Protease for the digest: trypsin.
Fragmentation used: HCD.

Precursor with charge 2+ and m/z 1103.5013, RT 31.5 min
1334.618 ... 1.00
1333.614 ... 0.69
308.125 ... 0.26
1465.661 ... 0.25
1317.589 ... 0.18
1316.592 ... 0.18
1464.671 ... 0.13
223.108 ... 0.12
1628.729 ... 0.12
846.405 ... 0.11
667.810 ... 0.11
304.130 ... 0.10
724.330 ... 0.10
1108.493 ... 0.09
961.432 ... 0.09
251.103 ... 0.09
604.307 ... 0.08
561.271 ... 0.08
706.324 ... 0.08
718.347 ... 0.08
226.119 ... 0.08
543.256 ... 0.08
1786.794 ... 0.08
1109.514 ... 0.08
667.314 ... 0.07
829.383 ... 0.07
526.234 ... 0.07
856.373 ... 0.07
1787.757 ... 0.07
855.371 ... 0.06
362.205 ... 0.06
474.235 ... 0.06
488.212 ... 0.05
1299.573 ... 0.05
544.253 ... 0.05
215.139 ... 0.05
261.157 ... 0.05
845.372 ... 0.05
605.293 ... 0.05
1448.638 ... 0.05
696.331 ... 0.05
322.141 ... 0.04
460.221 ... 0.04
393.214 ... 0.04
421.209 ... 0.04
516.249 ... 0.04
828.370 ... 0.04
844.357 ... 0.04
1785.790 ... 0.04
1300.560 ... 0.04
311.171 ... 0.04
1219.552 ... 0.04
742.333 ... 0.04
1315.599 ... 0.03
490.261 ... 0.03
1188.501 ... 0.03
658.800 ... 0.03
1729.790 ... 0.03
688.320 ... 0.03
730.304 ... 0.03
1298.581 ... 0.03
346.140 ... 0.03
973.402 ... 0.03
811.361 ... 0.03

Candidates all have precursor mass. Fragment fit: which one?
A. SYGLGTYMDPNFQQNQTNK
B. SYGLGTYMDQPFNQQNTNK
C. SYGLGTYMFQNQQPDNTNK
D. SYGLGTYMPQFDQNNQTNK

Selected: D, SYGLGTYMPQFDQNNQTNK.

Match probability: 99%
Assigned peaks: y11 iso1 = 1334.62, y11 = 1333.61, b3 = 308.13, y11-NH3 iso1 = 1317.59, y11-NH3 = 1316.59, y12 = 1464.67, a2 = 223.11, y7 = 846.41, y11²⁺ iso1 = 667.81, int(GTY-H2O) = 304.13, b7-H2O = 724.33, y9 = 1108.49, y8 = 961.43, b2 = 251.10, y5 = 604.31, b6-H2O = 561.27, y6 = 718.35, int(PQ) = 226.12, y15 iso1 = 1786.79, y11²⁺ = 667.31, y7-NH3 = 829.38, y14-NH3²⁺ = 856.37, b8-H2O = 855.37, y3 = 362.21, int(PQFD) = 488.21, y2 = 261.16, int(GTY) = 322.14, b5-H2O = 460.22, a4 = 393.21, b4 = 421.21, y15 = 1785.79, y10-NH3 = 1219.55, b7 = 742.33, y11-H2O = 1315.60, y4 = 490.26, y11-NH3²⁺ = 658.80